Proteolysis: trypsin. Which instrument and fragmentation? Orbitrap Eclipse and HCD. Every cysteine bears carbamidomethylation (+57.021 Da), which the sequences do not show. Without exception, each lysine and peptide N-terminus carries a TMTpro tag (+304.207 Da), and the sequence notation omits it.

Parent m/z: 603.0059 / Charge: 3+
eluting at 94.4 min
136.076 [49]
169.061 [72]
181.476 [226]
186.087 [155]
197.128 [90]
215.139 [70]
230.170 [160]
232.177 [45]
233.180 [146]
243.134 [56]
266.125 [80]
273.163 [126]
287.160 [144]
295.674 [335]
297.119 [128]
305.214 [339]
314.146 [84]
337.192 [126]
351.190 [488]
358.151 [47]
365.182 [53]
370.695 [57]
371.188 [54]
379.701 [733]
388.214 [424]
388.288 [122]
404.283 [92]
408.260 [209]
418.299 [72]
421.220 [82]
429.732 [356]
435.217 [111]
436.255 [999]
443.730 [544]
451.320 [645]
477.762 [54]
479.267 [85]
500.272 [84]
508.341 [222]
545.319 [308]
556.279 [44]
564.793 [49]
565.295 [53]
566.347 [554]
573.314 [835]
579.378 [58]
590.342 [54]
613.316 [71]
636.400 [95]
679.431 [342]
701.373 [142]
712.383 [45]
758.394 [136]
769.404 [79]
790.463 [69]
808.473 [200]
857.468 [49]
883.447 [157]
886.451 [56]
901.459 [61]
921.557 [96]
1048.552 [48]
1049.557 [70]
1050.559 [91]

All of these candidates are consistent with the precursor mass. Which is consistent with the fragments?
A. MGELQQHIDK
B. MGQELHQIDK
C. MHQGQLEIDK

(C)

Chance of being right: 0.99
Labelled peaks: 451.320 = y1, 566.347 = y2, 679.431 = y3, 808.473 = y4, 921.557 = y5, 436.255 = b1, 573.314 = b2, 287.160 = b2++, 701.373 = b3, 351.190 = b3++, 758.394 = b4, 379.701 = b4++, 886.451 = b5, 443.730 = b5++, 500.272 = b6++, 564.793 = b7++, 790.463 = y4-H2O, 370.695 = b4-H2O++, 371.188 = b4-NH3++, 435.217 = b5-NH3++, 556.279 = b7-NH3++, 408.260 = a1, 545.319 = a2, 186.087 = int. QG, 215.139 = int. LE-CO, 243.134 = int. LE, 266.125 = int. HQ, 314.146 = int. QGQ, 305.214 = intact tag, 565.295 = b7++ iso1